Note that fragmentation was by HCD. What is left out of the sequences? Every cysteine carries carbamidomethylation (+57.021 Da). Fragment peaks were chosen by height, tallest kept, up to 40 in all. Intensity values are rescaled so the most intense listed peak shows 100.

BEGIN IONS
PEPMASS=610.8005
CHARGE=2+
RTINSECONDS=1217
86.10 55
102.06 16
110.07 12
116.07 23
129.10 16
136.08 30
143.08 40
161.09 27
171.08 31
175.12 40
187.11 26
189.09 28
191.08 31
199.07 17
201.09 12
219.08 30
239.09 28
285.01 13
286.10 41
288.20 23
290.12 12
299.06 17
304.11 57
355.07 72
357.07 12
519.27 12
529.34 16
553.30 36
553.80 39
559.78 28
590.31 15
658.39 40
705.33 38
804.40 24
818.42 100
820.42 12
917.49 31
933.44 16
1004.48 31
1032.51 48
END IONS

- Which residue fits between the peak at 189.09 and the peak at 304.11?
  A residue mass of 115.03, that of aspartate (D), matches the observed gap of 115.02.

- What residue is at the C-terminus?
  R = arginine.

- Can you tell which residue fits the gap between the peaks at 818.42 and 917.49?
  The residue matching the gap of 99.07 is valine (V), residue mass 99.07.

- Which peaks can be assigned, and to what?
  175.12 is y1 +R | 288.20 is y2 +L | 529.34 is y4 +QI | 658.39 is y5 +E | 818.42 is y6 +C | 917.49 is y7 +V | 1032.51 is y8 +D | 189.09 is b2 +ST | 304.11 is b3 +D | 171.08 is b2-H2O | 286.10 is b3-H2O | 161.09 is a2 | 86.10 is Imm-L/I | 102.06 is Imm-E

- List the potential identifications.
  STDVCEQILR (confidence 99%)
Probable co-eluting peptide: SMAEVDAAMAAR, 2+, precursor 611.78. Ions: 219.08 is b2 | 290.12 is b3 | 519.27 is y5 | 590.31 is y6 | 705.33 is y7 | 804.40 is y8 | 933.44 is y9 | 1004.48 is y10